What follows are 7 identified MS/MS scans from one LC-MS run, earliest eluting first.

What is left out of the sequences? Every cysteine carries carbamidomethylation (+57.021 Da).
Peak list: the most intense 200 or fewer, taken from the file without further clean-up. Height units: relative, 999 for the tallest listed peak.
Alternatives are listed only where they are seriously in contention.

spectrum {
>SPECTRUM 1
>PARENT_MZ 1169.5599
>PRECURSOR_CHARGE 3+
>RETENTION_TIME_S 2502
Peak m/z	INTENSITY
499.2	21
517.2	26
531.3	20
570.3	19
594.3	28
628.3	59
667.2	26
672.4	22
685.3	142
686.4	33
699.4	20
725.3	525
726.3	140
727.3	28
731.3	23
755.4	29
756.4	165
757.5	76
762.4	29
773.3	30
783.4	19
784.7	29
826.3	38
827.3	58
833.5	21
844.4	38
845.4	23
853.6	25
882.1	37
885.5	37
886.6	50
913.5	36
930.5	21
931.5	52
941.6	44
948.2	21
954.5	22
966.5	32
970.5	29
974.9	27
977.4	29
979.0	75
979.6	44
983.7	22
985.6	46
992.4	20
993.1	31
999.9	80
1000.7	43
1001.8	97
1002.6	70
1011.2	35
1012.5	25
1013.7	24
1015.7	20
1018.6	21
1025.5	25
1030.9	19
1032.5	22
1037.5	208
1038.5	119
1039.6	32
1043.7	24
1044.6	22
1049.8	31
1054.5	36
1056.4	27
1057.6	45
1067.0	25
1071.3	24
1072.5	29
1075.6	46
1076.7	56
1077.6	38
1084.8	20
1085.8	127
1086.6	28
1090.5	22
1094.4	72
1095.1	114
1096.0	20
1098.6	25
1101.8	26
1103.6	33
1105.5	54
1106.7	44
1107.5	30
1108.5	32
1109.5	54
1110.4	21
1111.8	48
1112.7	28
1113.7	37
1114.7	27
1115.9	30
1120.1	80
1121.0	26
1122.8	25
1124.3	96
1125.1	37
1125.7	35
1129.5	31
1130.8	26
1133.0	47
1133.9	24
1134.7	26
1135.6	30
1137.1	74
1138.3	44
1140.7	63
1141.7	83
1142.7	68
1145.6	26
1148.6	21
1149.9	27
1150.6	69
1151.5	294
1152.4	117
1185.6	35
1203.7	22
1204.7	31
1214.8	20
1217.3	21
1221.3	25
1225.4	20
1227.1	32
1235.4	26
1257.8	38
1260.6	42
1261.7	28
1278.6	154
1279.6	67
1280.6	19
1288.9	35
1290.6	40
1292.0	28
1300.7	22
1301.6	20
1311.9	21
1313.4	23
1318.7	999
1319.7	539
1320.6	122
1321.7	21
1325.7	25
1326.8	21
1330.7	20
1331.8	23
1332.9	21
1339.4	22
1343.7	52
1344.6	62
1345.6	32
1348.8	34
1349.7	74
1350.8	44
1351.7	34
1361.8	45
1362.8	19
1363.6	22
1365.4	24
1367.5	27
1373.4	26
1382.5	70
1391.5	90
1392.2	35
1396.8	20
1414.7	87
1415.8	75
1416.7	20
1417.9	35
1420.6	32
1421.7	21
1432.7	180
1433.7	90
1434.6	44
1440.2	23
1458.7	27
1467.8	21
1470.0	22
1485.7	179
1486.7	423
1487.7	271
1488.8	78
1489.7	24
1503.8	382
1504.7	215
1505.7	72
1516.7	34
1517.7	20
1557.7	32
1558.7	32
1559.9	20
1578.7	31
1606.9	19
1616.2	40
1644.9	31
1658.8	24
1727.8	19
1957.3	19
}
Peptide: LTSEVAATASGSGASAAAPSSSSAPAPPSPSQPPPSAQE isolated at M+1 (confidence 0.90)
Measured neutral mass: 3505.658 Da (M+1 peak)
Annotated peaks: 1318.7 [y13]; 1319.7 [y13 isotope]; 725.3 [y7]; 1486.7 [y15]; 1503.8 [b18]; 1487.7 [y15 isotope]; 1504.7 [b18 isotope]; 1037.5 [y10]; 1432.7 [b17]; 1485.7 [b18-H2O]; 756.4 [b8-NH3]; 726.3 [y7 isotope]; 1085.8 [b26-H2O 2+]; 1038.5 [y10 isotope]; 1433.7 [b17 isotope]; 1391.5 [b32 2+]; 1414.7 [b17-H2O]; 757.5 [b8-NH3 isotope]; 1415.8 [b17-H2O isotope]; 628.3 [y6]; 1075.6 [b12]; 1290.6 [b15]; 913.5 [b10-H2O]; 1185.6 [b14-H2O]; 1557.7 [y16]; 1558.7 [y16 isotope]; 672.4 [b7]; 531.3 [y5]

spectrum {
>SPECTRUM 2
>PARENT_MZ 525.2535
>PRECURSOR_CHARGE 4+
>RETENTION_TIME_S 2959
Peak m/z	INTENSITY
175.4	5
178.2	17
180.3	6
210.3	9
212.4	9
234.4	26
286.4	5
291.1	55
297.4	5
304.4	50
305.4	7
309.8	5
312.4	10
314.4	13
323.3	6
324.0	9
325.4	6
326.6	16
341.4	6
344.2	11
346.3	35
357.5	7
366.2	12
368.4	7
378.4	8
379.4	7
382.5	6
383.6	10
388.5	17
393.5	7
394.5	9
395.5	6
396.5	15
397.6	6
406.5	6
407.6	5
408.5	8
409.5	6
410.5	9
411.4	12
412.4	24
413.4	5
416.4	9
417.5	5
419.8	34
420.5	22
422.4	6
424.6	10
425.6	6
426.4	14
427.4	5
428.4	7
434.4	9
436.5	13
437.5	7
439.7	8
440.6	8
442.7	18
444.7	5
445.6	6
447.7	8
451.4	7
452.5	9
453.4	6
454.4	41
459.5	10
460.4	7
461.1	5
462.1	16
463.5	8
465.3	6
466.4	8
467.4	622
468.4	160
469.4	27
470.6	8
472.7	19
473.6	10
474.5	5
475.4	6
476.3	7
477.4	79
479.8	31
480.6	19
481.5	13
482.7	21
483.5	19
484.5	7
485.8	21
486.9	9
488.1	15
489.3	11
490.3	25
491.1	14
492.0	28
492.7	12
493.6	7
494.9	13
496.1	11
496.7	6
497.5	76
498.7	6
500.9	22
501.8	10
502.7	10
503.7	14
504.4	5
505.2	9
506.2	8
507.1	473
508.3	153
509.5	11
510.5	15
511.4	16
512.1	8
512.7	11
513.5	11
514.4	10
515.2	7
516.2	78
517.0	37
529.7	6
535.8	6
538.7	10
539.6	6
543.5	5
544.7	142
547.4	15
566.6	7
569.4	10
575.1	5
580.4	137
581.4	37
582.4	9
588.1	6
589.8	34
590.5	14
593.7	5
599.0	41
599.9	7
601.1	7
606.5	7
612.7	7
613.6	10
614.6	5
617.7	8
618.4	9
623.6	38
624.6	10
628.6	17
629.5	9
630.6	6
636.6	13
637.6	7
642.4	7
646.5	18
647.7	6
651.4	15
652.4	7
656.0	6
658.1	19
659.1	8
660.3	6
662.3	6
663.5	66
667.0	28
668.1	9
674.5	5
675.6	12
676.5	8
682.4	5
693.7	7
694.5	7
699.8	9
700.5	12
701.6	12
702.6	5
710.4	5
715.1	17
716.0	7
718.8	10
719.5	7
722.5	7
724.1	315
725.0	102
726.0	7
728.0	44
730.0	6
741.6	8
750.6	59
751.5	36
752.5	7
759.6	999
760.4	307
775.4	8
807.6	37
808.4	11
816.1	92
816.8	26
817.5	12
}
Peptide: DMKPSTFGHMLSNALYER isolated at M+1 (confidence 0.99)
Measured neutral mass: 2096.985 Da (M+1 peak)
Annotated peaks: 759.6 [b14 2+]; 467.4 [y3]; 724.1 [b13 2+]; 468.4 [y3 isotope]; 544.7 [b15 3+]; 580.4 [y4]; 816.1 [b15 2+]; 304.4 [y2]; 454.4 [b4-H2O]; 623.6 [b11 2+]; 581.4 [y4 isotope]; 807.6 [b7]; 667.0 [b12 2+]; 808.4 [b7 isotope]

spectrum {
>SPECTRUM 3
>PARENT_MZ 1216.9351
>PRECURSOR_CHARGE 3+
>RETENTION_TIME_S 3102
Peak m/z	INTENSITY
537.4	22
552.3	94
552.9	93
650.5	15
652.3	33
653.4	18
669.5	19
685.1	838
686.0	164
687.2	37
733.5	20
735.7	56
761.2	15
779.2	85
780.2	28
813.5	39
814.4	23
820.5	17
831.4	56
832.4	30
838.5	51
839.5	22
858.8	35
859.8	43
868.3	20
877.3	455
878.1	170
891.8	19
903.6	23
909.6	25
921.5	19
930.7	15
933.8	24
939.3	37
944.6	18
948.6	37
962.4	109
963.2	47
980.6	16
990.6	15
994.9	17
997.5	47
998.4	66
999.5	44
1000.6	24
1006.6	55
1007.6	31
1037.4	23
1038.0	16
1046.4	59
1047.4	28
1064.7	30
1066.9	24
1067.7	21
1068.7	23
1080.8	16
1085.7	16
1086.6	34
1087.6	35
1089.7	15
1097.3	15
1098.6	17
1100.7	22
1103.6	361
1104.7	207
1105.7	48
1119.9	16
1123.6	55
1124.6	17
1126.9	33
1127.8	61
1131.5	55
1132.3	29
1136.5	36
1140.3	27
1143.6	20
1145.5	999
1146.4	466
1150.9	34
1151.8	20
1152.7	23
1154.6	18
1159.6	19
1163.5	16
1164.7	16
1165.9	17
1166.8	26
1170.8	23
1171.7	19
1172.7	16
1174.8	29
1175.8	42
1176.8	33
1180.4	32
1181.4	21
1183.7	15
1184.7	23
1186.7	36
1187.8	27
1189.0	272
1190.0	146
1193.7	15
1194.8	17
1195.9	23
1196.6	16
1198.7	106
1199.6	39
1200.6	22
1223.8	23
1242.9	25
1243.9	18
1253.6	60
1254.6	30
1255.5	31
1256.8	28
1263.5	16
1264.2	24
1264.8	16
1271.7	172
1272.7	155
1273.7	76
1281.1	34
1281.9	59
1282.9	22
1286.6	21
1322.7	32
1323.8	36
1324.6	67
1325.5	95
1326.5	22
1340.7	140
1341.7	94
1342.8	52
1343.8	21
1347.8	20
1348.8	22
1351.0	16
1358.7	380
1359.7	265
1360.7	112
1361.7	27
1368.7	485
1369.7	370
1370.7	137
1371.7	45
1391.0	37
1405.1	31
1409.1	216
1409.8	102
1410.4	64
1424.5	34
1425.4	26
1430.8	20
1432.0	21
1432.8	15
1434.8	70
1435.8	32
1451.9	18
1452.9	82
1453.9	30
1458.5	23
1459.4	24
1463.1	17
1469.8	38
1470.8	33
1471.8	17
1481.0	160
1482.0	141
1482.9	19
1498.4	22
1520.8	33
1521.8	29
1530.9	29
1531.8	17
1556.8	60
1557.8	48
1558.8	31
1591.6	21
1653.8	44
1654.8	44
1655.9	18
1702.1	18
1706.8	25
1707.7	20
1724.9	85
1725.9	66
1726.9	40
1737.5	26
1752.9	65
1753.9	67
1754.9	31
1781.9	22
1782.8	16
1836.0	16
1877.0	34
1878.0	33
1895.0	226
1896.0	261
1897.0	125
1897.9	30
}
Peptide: ITGGGSDVGSPASGGASPPTAGLPVSTPPAPPAWYNEAR isolated at M+2 (confidence 0.90)
Measured neutral mass: 3647.783 Da (M+2 peak)
Annotated peaks: 1145.5 [y22 2+]; 685.1 [y12 2+]; 1368.7 [y12]; 877.3 [y16 2+]; 1358.7 [b17]; 1103.6 [y9]; 1189.0 [y23 2+ or b28 2+]; 1359.7 [b17 isotope]; 1896.0 [b23 isotope]; 1895.0 [b23]; 1409.1 [y29 2+]; 1104.7 [y9 isotope]; 1271.7 [y11 or b16]; 1481.0 [y31 2+]; 1340.7 [b17-H2O]; 962.4 [y18 2+]; 552.3 [y9 2+]; 1341.7 [b17-H2O isotope]; 1724.9 [b21]; 779.2 [y14 2+]; 1753.9 [y16 isotope]; 1725.9 [b21 isotope]; 1752.9 [y16]; 1556.8 [y14]; 831.4 [b10]; 1006.6 [y8]; 838.5 [y6]; 1557.8 [y14 isotope]; 997.5 [y19 2+]; 1654.8 [b20 isotope]; 1653.8 [b20]; 813.5 [b10-H2O]; 1469.8 [y13]; 1470.8 [y13 isotope]; 652.3 [y5]; 1007.6 [y8 isotope]; 832.4 [b10 isotope]; 909.6 [y7]; 814.4 [b10-H2O isotope]; 839.5 [y6 isotope]; 1781.9 [b22]; 1143.6 [b14]; 653.4 [y5 isotope]; 1782.8 [b22 isotope]

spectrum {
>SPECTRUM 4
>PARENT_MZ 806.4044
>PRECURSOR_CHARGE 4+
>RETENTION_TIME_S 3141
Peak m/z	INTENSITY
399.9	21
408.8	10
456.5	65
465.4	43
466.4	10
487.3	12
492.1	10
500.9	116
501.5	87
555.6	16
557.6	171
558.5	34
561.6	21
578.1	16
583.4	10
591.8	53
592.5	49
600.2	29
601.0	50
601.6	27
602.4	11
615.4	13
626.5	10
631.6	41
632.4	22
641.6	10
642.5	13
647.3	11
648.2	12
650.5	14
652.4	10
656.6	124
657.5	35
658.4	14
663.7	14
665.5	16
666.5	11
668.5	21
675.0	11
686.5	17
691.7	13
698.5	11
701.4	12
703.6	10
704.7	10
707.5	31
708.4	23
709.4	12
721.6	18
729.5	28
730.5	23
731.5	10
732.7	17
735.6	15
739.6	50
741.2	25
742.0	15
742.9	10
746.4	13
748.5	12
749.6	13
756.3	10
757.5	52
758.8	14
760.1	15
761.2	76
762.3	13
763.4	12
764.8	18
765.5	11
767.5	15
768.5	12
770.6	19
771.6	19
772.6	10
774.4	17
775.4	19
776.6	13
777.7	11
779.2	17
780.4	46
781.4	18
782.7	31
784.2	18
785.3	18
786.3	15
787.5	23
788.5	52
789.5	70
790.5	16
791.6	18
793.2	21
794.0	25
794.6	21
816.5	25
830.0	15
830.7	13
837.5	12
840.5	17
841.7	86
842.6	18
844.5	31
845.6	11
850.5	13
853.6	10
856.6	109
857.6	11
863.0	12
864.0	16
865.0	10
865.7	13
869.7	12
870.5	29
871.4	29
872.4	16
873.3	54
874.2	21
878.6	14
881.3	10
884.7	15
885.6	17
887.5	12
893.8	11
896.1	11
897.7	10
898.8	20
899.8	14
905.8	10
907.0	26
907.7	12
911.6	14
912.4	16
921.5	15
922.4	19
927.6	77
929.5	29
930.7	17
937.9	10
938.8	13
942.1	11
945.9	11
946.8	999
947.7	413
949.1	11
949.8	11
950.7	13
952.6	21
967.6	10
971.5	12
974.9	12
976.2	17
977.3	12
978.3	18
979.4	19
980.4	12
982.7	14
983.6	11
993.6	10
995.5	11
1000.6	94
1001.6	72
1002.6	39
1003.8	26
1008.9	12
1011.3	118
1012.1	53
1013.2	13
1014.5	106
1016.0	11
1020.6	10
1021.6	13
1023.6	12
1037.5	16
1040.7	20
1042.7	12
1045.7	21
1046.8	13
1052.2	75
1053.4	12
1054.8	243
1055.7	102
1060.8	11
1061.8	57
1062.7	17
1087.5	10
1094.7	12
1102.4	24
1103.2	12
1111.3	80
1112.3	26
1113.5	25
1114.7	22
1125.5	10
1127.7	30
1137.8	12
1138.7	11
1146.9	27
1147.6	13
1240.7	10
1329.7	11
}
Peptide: HYTVVESLALSEPIPEWDPQRDDGTLPR isolated at M+2 (confidence 0.90) or HYTVVESLALSEPIPEWDPQ[+0.9840]RDDGTLPR isolated at M+1 (confidence 0.05)
Either deamidation, or the instrument picked a heavier isotope.
Measured neutral mass: 3221.588 Da (M+2 peak)
Annotated peaks (top candidate): 946.8 [y16 2+]; 1054.8 [y18 2+]; 557.6 [b10 2+]; 656.6 [b12-H2O 2+]; 1011.3 [y17 2+]; 500.9 [b9 2+]; 1000.6 [b9]; 841.7 [y14 2+]; 1111.3 [y19 2+]; 1001.6 [b9 isotope]; 600.2 [b5]; 729.5 [b6]; 1113.5 [b10]; 816.5 [b7]

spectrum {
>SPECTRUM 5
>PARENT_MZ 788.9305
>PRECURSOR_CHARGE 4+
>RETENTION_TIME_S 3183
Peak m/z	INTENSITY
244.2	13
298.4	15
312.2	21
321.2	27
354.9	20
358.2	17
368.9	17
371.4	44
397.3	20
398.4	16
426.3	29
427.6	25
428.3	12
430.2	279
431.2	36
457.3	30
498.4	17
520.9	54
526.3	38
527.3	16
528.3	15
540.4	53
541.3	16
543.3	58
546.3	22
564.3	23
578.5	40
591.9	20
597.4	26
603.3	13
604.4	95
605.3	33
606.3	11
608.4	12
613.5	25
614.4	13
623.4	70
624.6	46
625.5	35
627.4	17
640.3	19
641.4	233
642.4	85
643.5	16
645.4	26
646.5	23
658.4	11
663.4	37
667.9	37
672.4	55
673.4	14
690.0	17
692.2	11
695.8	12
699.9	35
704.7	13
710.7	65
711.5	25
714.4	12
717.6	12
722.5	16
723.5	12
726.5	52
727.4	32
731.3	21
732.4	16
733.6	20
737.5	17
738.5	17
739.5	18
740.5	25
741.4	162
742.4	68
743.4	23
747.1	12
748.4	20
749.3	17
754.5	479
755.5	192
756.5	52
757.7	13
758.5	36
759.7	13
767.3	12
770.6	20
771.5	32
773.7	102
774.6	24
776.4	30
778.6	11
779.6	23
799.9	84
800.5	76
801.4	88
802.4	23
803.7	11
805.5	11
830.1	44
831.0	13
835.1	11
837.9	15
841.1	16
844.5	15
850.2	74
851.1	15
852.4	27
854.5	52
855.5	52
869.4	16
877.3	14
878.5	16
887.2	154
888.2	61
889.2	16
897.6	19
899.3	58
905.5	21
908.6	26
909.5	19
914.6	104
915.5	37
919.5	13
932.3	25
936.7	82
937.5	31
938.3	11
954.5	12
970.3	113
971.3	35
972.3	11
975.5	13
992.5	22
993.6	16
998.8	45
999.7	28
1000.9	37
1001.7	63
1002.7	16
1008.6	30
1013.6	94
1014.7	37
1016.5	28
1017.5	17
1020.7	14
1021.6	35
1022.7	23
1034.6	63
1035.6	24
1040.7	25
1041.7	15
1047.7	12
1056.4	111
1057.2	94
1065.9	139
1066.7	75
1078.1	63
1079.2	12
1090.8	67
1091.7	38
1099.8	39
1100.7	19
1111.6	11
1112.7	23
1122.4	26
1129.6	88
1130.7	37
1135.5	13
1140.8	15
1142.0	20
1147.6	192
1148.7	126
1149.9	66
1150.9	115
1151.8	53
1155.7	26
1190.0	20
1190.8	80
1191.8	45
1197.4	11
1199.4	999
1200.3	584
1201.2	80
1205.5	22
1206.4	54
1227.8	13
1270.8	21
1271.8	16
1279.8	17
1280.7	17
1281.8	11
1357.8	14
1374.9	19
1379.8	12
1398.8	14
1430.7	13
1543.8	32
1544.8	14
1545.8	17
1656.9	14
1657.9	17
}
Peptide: RLGVNTIPGIEEVNIFKDDSVIHFVNPK isolated at M+2 (confidence 0.90) or RLGVNTIPGIEEVN[+0.9840]IFKDDSVIHFVNPK isolated at M+1 (confidence 0.10)
Either deamidation, or the instrument picked a heavier isotope.
Measured neutral mass: 3151.693 Da (M+2 peak)
Annotated peaks (top candidate): 1199.4 [y21 2+]; 754.5 [b7]; 641.4 [b6]; 755.5 [b7 isotope]; 741.4 [y6]; 887.2 [y15 2+]; 1065.9 [y18 2+]; 1150.9 [y20 2+]; 970.3 [b26 3+]; 1056.4 [b19 2+ or y18-H2O 2+]; 773.7 [y13 2+]; 604.4 [y5]; 642.4 [b6 isotope]; 799.9 [y21 3+]; 936.7 [y16 2+]; 623.4 [b6-H2O]; 742.4 [y6 isotope]; 540.4 [b5]; 854.5 [y7]; 830.1 [y14 2+]; 1021.6 [b10]; 605.3 [y5 isotope]; 457.3 [y4]; 908.6 [b9]; 1155.7 [y10]; 1040.7 [y9]; 1270.8 [y11]; 909.5 [b9 isotope]; 1271.8 [y11 isotope]; 541.3 [b5 isotope]; 1041.7 [y9 isotope]

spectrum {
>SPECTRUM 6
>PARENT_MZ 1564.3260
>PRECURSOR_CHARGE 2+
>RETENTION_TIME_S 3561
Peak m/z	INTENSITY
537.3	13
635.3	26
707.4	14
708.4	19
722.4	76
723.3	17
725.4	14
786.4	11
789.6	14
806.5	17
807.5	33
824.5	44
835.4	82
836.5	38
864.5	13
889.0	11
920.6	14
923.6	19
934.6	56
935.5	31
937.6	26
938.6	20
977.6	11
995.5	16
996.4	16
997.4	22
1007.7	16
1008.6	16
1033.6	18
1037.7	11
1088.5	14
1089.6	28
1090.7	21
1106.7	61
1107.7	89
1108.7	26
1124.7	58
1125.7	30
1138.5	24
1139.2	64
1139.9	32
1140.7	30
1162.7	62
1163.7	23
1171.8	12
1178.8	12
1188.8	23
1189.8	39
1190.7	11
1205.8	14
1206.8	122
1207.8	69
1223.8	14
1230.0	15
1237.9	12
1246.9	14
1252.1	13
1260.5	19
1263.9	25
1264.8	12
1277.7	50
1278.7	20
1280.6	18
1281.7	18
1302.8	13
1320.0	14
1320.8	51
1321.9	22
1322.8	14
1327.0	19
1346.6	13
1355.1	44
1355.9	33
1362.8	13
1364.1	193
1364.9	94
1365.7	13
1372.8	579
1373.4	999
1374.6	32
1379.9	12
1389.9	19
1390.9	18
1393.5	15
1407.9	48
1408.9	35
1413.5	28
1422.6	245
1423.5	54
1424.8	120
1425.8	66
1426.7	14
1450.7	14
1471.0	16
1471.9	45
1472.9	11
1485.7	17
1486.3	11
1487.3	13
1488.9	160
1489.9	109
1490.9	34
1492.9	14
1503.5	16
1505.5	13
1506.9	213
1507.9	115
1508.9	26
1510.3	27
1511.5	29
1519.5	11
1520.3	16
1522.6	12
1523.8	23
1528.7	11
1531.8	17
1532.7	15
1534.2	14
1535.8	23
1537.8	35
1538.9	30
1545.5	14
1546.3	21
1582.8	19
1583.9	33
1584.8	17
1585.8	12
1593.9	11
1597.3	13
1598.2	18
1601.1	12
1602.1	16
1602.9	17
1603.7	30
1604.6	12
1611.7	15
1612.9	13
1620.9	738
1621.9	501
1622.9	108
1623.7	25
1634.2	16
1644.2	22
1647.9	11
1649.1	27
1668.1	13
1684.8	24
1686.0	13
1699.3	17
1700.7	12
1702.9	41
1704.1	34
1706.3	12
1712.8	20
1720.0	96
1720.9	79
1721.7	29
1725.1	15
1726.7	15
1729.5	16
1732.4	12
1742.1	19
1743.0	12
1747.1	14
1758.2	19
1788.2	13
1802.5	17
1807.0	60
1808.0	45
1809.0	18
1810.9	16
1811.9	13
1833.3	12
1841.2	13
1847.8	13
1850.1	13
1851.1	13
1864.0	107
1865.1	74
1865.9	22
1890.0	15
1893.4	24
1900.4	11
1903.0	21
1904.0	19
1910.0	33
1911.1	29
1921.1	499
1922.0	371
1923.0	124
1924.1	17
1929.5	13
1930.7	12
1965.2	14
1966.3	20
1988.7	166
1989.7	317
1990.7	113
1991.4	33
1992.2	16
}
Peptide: LAVVPQGGNTGLVGGSVPVFDEVVLSTAAMNK isolated at M+1 (confidence 0.99)
Measured neutral mass: 3126.637 Da (M+1 peak)
Annotated peaks: 1620.9 [y15]; 1372.8 [y28 2+]; 1621.9 [y15 isotope]; 1921.1 [y19]; 1922.0 [y19 isotope]; 1422.6 [y29 2+]; 1506.9 [b17]; 1488.9 [b17-H2O]; 1206.8 [b13]; 1424.8 [y13]; 1507.9 [b17 isotope]; 1864.0 [y18]; 1720.0 [y16]; 1107.7 [b12]; 835.4 [y8]; 1720.9 [y16 isotope]; 722.4 [y7]; 1865.1 [y18 isotope]; 1207.8 [b13 isotope]; 1425.8 [y13 isotope]; 1162.7 [y11]; 1807.0 [y17]; 934.6 [y9]; 1320.8 [b15]; 1277.7 [y12]; 1407.9 [b16]; 1471.9 [y30 2+]; 1808.0 [y17 isotope]; 1189.8 [b13-NH3]; 1408.9 [b16 isotope]; 935.5 [y9 isotope]; 1089.6 [b12-H2O]; 635.3 [y6]; 1108.7 [b12 isotope]; 937.6 [b10]; 1263.9 [b14]; 1523.8 [y14]; 1163.7 [y11 isotope]; 1188.8 [b13-H2O]; 1321.9 [b15 isotope]; 1903.0 [y19-H2O]; 1278.7 [y12 isotope]; 723.3 [y7 isotope]; 1264.8 [b14 isotope]; 1190.7 [b13-NH3 isotope]

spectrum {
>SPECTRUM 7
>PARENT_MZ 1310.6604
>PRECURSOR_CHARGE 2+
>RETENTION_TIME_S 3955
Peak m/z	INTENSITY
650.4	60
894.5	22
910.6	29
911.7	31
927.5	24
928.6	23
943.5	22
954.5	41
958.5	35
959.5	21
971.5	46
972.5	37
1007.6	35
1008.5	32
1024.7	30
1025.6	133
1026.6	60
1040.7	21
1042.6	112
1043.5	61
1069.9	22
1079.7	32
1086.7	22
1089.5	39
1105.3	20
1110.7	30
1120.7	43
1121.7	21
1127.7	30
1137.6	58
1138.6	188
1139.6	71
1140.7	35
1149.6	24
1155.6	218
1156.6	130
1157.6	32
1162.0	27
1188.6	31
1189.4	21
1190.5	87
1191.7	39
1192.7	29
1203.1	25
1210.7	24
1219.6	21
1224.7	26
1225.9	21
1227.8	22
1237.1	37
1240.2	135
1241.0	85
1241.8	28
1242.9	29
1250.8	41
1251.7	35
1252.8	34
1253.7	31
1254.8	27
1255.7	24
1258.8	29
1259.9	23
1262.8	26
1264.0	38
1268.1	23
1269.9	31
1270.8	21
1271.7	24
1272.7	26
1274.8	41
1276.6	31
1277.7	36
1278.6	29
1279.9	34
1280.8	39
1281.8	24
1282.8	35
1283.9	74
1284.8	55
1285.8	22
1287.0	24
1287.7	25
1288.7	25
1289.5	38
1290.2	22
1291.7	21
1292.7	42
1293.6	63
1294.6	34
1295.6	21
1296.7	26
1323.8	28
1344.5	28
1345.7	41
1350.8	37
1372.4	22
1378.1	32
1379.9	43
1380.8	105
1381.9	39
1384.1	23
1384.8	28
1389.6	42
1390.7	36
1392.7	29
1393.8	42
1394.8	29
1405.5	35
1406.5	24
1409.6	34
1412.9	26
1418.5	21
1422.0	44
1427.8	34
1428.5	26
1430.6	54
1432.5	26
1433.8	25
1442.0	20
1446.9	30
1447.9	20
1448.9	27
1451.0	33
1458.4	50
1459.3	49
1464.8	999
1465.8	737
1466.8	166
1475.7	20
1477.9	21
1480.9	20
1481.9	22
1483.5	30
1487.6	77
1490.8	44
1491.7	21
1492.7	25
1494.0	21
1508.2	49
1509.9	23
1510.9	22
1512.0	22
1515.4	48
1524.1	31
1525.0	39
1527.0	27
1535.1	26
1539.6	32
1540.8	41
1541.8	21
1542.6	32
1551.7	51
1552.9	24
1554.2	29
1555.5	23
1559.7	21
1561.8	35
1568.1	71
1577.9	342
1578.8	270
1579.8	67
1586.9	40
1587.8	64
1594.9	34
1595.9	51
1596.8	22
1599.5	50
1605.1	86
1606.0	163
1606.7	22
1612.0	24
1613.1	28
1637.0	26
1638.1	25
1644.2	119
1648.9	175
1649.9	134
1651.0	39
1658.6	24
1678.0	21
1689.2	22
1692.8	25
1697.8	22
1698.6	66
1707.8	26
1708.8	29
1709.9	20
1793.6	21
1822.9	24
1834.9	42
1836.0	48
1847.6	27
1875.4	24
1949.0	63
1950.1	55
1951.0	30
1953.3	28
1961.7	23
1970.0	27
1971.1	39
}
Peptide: DVDDLINWALPNDIDFIAASFVR isolated at M+1 (confidence 0.85)
Measured neutral mass: 2619.306 Da (M+1 peak)
Annotated peaks: 1464.8 [y13]; 1465.8 [y13 isotope]; 1577.9 [y14]; 1578.8 [y14 isotope]; 1155.6 [b10]; 1138.6 [b10-NH3 or y10]; 1648.9 [y15]; 1649.9 [y15 isotope]; 1025.6 [y9]; 1156.6 [b10 isotope]; 1042.6 [b9]; 1949.0 [y17]; 1043.5 [b9 isotope]; 1026.6 [y9 isotope]; 650.4 [y6]; 1137.6 [b10-H2O]; 1950.1 [y17 isotope]; 971.5 [b8]; 1120.7 [y10-H2O]; 954.5 [b8-NH3]; 1971.1 [b17 isotope]; 1594.9 [b14]; 1127.7 [a10]; 910.6 [y8]; 1970.0 [b17]; 1692.8 [b15-NH3]; 943.5 [a8]

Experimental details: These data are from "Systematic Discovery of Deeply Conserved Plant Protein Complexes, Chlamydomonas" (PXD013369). The sample was sourced from Chlamydomonas reinhardtii. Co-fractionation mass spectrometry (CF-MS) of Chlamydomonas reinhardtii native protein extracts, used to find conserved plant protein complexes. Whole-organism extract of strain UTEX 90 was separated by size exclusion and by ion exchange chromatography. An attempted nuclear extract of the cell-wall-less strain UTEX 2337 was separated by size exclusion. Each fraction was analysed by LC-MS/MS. The sample: run type: fraction series; material: whole cells; fraction: 50. The enzyme used for digestion was trypsin. Ion dissociation was performed by CID. MS2 resolution: low (0.5 m/z tolerance).